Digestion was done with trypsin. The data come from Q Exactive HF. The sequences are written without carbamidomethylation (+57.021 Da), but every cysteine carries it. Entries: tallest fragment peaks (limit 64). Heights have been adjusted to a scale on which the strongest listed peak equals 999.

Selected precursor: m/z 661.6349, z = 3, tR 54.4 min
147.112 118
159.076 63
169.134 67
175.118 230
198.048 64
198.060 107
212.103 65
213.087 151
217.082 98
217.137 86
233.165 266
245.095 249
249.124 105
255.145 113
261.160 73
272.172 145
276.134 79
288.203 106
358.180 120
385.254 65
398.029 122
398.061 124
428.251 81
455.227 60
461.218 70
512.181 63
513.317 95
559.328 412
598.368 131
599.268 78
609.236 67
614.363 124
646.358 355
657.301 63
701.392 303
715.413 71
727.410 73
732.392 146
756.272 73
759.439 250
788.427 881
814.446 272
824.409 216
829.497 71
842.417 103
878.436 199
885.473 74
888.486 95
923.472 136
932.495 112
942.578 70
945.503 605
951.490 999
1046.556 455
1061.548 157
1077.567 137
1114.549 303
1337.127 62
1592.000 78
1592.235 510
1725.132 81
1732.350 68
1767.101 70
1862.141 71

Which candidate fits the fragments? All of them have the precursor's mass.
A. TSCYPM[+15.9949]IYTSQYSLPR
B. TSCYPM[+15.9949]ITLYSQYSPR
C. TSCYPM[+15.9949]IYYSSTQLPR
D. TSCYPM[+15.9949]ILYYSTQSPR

(C)
b and y ions matched to peaks: 8 for A, 6 for B, 12 for C and 6 for D.

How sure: almost certain
Matched peaks: 951.49 is y8, 788.43 is y7, 701.39 is y6, 1114.55 is y9, 175.12 is y1, 272.17 is y2, 614.36 is y5, 358.18 is internal-PM[+15.9949]I, 255.15 is y2-NH3, 513.32 is y4, 756.27 is b6, 609.24 is b5, 385.25 is y3, 512.18 is b4
Another precursor seems to contribute: GAFTGEISPAMIK/2 at m/z 661.34, with 147.11 is y1, 276.13 is b3, 559.33 is y5, 646.36 is y6, 759.44 is y7, 888.49 is y8, 945.50 is y9, 1046.56 is y10